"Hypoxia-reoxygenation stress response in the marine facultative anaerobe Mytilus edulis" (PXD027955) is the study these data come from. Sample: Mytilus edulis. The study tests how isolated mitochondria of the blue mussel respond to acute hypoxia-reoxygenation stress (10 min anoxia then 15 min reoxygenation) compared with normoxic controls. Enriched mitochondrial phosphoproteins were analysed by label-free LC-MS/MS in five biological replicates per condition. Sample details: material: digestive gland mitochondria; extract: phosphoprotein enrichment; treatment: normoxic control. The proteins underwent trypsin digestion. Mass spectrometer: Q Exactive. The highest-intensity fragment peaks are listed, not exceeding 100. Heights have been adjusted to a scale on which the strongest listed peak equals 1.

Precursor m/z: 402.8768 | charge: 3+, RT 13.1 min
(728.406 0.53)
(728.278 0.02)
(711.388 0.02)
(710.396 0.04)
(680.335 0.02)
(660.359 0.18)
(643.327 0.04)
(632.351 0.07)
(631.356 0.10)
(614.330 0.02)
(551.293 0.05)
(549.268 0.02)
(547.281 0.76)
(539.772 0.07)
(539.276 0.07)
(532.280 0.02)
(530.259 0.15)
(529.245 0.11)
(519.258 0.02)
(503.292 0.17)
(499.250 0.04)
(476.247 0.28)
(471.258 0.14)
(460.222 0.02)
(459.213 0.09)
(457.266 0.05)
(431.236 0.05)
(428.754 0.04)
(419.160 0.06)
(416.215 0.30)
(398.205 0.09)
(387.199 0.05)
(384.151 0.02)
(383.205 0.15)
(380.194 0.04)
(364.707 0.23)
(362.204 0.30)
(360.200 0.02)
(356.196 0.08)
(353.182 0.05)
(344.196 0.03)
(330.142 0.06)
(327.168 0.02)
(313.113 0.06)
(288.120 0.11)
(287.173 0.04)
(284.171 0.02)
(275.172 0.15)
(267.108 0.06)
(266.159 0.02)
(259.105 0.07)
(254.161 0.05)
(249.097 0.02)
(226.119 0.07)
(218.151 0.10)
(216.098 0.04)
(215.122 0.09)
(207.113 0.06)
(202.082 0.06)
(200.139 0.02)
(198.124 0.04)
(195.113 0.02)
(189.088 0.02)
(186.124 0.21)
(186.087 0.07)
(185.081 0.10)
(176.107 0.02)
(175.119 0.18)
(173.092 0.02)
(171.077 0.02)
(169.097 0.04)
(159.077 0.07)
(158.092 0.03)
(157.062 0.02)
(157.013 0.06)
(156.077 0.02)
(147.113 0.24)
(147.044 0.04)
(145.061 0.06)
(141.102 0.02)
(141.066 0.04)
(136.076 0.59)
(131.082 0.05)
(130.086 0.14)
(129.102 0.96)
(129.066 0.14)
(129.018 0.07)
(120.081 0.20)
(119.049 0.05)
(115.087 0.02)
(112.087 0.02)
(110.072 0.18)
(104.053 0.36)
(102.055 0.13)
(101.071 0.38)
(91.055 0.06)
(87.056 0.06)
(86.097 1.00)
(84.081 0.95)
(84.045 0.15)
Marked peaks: 147.113 = y1, 218.151 = y2, 275.172 = y3, 362.204 = y4, 476.247 = y5, 547.281 = y6, 660.359 = y7, 539.772 = y11++, 287.173 = b3, 416.215 = b4, 129.102 = y1-H2O, 130.086 = y1-NH3, 200.139 = y2-H2O, 344.196 = y4-H2O, 173.092 = y4-NH3++, 459.213 = y5-NH3, 530.259 = y6-NH3, 387.199 = y8-H2O++, 198.124 = b2-H2O, 398.205 = b4-H2O, 529.245 = b5-H2O, 216.098 = int. SGA, 259.105 = int. NSG, 288.120 = int. SAE, 330.142 = int. ANSG, 419.160 = int. SAEM, 84.045 = imm(E-H2O), 84.081 = imm(K-NH3), 86.097 = imm(L/I), 87.056 = imm(N), 102.055 = imm(E), 104.053 = imm(M)
Best candidate: KSAEMIANSGAK (near certain, 99%)
Calculated mass: 1205.6074 Da
Explained intensity: 56%
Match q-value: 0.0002
Protein: TOM70 (MEDL_47687, A0A8S3U2T2)